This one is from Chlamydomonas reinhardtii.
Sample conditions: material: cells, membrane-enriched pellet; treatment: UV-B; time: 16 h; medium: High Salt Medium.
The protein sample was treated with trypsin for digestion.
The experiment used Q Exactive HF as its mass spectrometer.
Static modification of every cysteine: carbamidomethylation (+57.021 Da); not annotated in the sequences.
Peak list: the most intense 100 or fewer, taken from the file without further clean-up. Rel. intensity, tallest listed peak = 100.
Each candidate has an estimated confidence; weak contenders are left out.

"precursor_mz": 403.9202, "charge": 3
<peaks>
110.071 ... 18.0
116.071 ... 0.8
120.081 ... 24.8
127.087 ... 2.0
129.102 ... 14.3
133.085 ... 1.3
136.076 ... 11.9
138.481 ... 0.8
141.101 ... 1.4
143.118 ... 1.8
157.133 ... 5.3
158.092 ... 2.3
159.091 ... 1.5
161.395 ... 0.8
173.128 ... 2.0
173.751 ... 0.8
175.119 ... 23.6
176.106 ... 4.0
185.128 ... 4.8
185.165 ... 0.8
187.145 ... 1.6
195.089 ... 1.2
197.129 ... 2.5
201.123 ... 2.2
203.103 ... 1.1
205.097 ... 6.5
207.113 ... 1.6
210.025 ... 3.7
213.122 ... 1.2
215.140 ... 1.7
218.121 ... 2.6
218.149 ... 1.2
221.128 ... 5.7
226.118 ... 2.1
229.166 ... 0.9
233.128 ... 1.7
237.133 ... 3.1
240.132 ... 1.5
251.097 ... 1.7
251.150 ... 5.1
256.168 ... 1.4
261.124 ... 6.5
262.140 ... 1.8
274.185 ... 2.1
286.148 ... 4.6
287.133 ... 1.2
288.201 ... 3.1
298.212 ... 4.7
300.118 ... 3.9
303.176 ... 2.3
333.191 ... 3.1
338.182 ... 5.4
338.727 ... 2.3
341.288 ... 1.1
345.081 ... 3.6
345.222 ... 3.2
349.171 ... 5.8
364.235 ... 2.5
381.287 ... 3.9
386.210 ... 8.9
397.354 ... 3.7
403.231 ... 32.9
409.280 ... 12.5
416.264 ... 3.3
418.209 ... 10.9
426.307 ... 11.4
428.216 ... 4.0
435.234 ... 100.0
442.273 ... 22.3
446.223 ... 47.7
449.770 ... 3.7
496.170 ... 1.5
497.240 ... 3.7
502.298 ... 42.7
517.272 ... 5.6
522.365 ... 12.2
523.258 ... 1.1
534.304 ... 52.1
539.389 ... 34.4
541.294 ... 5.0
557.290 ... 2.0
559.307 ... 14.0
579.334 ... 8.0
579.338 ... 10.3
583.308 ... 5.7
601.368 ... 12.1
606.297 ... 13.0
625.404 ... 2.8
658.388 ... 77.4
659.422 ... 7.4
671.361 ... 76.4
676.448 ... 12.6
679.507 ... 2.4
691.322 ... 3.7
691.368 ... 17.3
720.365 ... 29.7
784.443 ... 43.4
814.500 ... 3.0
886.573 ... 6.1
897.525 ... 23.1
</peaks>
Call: KAIIIHVPYR
How sure: confident, 99%
Chemical formula: C58H96N16O12
Precursor mass error: -0.5 ppm
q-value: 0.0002
Species: Chlamydomonas reinhardtii
Neutral mass: 1208.739 Da
Order not fixed by the main ion series: K1-I3
Peak assignments: H immonium 110.071 | Y immonium 136.076 | int AI-CO 157.133 | y1-NH3 158.092 | y1 175.119 | int AI 185.128 | int VP 197.129 | y3 2+ 218.121 | int PY-CO 233.128 | int HV 237.133 | int IH 251.150 | int PY 261.124 | int AII 298.212 | y2 338.182 | b6 2+ 338.727 | int IIH 364.235 | b4-NH3 409.280 | y3-NH3 418.209 | b4 426.307 | y3 435.234 | y4-NH3 517.272 | b5-NH3 522.365 | y4 534.304 | b5 539.389 | b6-NH3 659.422 | y5 671.361 | b6 676.448 | y6 784.443 | y7 897.525